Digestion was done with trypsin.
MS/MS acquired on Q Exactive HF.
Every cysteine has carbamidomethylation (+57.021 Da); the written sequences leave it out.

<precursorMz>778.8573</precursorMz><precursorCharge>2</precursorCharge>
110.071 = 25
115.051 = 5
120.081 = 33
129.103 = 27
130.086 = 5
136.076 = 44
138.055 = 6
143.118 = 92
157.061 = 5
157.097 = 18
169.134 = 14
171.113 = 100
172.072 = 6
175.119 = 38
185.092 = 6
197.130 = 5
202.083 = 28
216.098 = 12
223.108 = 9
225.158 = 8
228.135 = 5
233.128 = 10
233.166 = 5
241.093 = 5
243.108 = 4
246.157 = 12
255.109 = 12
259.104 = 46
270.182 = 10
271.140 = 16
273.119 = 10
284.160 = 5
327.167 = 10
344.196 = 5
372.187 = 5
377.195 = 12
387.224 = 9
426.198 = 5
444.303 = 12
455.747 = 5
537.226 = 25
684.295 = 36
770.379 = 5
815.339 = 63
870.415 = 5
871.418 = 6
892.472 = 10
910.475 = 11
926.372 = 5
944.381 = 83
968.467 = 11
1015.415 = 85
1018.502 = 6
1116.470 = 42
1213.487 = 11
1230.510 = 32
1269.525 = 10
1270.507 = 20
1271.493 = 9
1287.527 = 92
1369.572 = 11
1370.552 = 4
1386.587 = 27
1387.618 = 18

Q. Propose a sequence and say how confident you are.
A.
#1 AVVGNTAEMFCMAR, 99%

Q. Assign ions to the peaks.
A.
immonium F 120.08
internal-VG-28 129.10
a2 143.12
internal-VG 157.10
b2 171.11
internal-GN 172.07
y1 175.12
internal-NT 216.10
y2 246.16
internal-GNT-18 255.11
b3 270.18
internal-VGN 271.14
internal-GNT 273.12
internal-VGNT 372.19
y3 377.20
y4 537.23
y5 684.30
y6 815.34
y7-18 926.37
y7 944.38
y8 1015.42
y9 1116.47
y10-17 1213.49
y10 1230.51
y11-18 1269.53
y11-17 1270.51
y11 1287.53
y12-17 1369.57
y12 1386.59

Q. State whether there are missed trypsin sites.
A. Missed sites: 0.

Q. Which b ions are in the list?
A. b2 and b3.

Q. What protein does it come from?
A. Uncharacterized protein (DPMN_031592, A0A9D4M2L8), residues 205 to 218.

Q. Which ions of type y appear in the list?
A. y1, y2, y3, y4, y5, y6, y7, y8, y9, y10, y11 and y12.